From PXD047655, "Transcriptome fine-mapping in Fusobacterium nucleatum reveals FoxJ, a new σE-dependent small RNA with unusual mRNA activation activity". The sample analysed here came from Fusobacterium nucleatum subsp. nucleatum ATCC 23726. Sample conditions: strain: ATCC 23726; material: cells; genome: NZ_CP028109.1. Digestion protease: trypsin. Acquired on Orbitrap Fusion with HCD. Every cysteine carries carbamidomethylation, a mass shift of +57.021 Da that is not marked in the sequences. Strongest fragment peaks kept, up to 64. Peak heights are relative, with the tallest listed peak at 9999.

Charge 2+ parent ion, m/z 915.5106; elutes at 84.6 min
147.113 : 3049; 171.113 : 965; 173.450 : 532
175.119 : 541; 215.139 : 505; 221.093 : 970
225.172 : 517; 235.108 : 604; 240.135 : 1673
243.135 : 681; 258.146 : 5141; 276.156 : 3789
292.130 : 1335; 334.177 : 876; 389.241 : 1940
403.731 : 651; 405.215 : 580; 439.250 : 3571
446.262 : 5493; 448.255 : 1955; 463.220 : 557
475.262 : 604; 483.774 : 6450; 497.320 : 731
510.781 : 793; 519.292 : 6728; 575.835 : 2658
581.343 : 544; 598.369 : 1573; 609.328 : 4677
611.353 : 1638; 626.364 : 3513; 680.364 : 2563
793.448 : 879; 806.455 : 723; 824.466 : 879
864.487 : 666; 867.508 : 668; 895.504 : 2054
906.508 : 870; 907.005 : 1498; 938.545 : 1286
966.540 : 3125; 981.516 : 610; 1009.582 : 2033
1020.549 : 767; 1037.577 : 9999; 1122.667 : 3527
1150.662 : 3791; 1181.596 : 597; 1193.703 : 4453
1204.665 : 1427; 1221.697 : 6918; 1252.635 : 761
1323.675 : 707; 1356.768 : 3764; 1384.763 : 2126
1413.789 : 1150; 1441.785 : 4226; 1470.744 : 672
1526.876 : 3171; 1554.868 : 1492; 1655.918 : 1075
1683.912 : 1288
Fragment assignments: 147.113 y1 +K, 276.156 y2 +E, 389.241 y3 +L, 446.262 y4 +G, 609.328 y5 +Y, 680.364 y6 +A, 793.448 y7 +L, 864.487 y8 +A, 1204.665 y12, 497.320 b4, 626.364 b5 +E, 824.466 b7 +PT, 895.504 b8 +A, 448.255 b8^2+, 966.540 b9 +A, 483.774 b9^2+, 1037.577 b10 +A, 519.292 b10^2+, 1150.662 b11 +L, 575.835 b11^2+, 1221.697 b12 +A, 611.353 b12^2+, 1384.763 b13 +Y, 1441.785 b14 +G, 1554.868 b15 +L, 1683.912 b16 +E, 258.146 y2-18, 1655.918 y16-18, 806.455 b7-18, 439.250 b8-18^2+, 475.262 b9-17^2+, 1020.549 b10-17, 510.781 b10-17^2+, 598.369 a5, 867.508 a8, 938.545 a9, 1009.582 a10, 1122.667 a11, 1193.703 a12, 1356.768 a13, 1413.789 a14, 1526.876 a15, 906.508 precursor-18^2+, 907.005 precursor-17^2+, 171.113 GL internal, 215.139 LE-28 internal, 221.093 YG internal, 235.108 AY internal, 243.135 LE internal, 292.130 AYG internal, 334.177 YGL internal, 405.215 LAYG internal, 463.220 YGLE internal
Best candidate: RIINEPTAAALAYGLEK
How sure: near certain
Mods: none
Chemical formula: C82H136N22O25
Mass error: +1.1 ppm
Bonds covered: 12 of 16
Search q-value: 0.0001
Protein match: Chaperone protein DnaK (dnaK, Q8RH05)
Protein positions: 143-159
Species: Fusobacterium nucleatum
Precursor neutral mass: 1829.007 Da